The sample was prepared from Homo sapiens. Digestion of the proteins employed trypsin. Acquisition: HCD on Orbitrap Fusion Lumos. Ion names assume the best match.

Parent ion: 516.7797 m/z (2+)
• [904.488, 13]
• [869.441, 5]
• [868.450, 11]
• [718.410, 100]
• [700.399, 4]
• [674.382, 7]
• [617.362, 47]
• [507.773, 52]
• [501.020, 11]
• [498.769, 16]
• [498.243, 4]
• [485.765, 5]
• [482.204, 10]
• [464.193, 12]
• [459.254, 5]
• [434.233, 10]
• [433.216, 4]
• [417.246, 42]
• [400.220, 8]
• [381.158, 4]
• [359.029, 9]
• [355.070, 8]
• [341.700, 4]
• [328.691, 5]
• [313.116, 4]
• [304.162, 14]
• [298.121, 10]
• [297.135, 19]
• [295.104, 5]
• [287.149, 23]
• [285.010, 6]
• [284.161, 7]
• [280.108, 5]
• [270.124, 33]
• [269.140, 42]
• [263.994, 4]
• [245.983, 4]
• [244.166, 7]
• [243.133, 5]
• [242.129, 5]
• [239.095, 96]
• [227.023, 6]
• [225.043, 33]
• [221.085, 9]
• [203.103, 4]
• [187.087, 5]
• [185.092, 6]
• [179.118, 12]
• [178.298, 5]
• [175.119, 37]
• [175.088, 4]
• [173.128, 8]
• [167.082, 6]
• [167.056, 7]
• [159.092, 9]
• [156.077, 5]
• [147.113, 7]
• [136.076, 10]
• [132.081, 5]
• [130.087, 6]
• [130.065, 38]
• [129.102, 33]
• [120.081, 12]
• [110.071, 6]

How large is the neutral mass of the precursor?
In daltons, 1031.545, from (m/z − 1.00728) × 2.

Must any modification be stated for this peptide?
No.

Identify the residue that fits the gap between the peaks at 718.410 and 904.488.
Measured gap 186.078 versus residue mass 186.079: a match to tryptophan (W).

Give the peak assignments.
* 175.12 = y1 +R
* 304.16 = y2 +E
* 417.25 = y3 +I
* 617.36 = y5 +TV
* 718.41 = y6 +T
* 904.49 = y7 +W
* 400.22 = y3-NH3
* 700.40 = y6-H2O
* 297.14 = b2-H2O
* 298.12 = b2-NH3
* 287.15 = a2
* 507.77 = precursor-H2O++
* 159.09 = immonium W

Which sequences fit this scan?
QWTTVIER
Certainty: 99%

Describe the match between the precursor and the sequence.
The calculated m/z equals 516.7773; accordingly, the error equals +4.7 ppm.

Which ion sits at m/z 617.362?
Peak m/z 617.362 -> y5: the last 5 residues (TVIER), charge 1+.

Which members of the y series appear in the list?
y1, y2, y3, y5, y6 and y7.